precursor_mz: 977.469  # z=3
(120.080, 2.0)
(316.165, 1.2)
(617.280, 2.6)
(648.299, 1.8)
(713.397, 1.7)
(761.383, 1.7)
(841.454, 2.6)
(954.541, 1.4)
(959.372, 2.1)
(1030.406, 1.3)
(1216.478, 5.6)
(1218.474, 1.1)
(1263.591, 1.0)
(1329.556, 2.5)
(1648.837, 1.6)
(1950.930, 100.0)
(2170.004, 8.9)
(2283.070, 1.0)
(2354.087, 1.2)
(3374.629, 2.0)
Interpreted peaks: no assignments
Hits: no confident match
Neutral mass: 2929.385 Da

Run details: The study covers Homo sapiens and Mus musculus. The sample: method: HCD, Orbitrap MS/MS peak list (MaxQuant). The sample was digested using trypsin. Charge deconvolution was applied to those fragments whose charge was readable.